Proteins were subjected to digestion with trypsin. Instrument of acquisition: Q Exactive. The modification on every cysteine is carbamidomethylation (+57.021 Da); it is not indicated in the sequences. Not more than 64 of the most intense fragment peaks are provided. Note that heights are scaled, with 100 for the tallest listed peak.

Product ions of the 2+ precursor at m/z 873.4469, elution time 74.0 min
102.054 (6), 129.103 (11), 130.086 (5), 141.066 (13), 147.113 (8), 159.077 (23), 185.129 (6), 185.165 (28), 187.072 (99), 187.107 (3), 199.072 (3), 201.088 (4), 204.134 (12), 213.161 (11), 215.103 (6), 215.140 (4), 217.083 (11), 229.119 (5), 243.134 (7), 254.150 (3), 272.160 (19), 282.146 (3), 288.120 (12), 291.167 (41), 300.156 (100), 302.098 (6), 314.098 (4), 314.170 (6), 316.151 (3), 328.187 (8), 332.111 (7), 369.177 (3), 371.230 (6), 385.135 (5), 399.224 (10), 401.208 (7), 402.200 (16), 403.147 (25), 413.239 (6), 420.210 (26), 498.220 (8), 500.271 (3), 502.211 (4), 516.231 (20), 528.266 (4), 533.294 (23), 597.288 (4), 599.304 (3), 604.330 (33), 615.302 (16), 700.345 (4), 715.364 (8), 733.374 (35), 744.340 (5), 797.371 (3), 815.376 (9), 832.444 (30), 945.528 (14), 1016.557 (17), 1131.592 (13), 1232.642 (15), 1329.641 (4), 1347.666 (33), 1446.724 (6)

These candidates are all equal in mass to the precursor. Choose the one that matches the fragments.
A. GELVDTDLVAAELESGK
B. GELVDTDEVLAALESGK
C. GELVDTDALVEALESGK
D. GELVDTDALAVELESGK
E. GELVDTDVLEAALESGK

Select C (GELVDTDALVEALESGK). b and y ions matched: 15 for A, 15 for B, 18 for C, 16 for D and 15 for E.

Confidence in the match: 99%
Peak labels: 300.156 -> b3; 187.072 -> b2; 291.167 -> y3; 733.374 -> y7; 1347.666 -> y13; 604.330 -> y6; 832.444 -> y8; 185.165 -> int LV-CO; 420.210 -> y4; 403.147 -> int DTDA; 159.077 -> a2; 533.294 -> y5; 272.160 -> a3; 1016.557 -> y10; 402.200 -> y4-H2O; 615.302 -> b6; 1232.642 -> y12; 945.528 -> y9; 1131.592 -> y11; 288.120 -> int TDA; 204.134 -> y2; 213.161 -> int LV; 129.103 -> y1-H2O; 217.083 -> int DT; 399.224 -> b4; 328.187 -> int LVD; 147.113 -> y1; 715.364 -> y7-H2O; 243.134 -> int EL; 332.111 -> int DTD; 371.230 -> a4; 185.129 -> int AL; 102.054 -> E immonium; 215.103 -> int VD; 314.170 -> int EAL; 1446.724 -> y14; 413.239 -> int ALVE; 229.119 -> int VE; 130.086 -> y1-NH3; 597.288 -> b6-H2O; 314.098 -> int DTD-H2O; 201.088 -> int EA; 215.140 -> int EL-CO; 187.107 -> y2-NH3; 199.072 -> int DT-H2O; 282.146 -> b3-H2O; 316.151 -> int VDT; 500.271 -> y10-NH3 2+